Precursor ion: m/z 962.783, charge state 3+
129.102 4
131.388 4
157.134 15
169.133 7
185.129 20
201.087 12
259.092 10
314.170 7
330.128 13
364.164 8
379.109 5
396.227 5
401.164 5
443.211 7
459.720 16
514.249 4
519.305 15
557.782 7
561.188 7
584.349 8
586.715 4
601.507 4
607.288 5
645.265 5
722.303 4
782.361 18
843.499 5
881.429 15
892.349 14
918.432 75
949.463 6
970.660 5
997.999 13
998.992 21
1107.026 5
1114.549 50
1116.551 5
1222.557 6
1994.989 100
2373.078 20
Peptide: IAEEAC[+57.0215]AM[+15.9949]PGIQEQEVPVPVDKDGC[+57.0215]K (90%)
PTMs: carbamidomethylation on C6, oxidation on M8 and carbamidomethylation on C25
Chemical formula: C120H196N32O44S3
Calculated mass: 2885.3245 Da
Matched intensity: 77%
Bonds covered: 12 of 25
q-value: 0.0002
Precursor neutral mass: 2885.327 Da
Identified fragments: 1994.989 y18; 918.432 y8; 1114.549 y10; 185.129 b2; 2373.078 y21; 459.720 y8^2+; 157.134 a2; 892.349 b8; 997.999 y18^2+; 330.128 int AEE; 201.087 int AE; 259.092 int EE; 364.164 y3; 557.782 y10^2+; 314.170 b3; 443.211 b4; 1222.557 y22^2+; 949.463 y17^2+; 607.288 y5; 379.109 int C[+57.0215]AM[+15.9949]; 401.164 int AEEA; 1107.026 y20^2+; 722.303 y6; 129.102 y1-H2O; 514.249 b5

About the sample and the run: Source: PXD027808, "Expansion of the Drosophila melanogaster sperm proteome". Taxon: Drosophila melanogaster. Experimental condition: strain: w1118; material: sperm from seminal vesicles; time: 7 days old; medium: cornmeal medium. The protease used was trypsin. The peptides were measured on Q Exactive.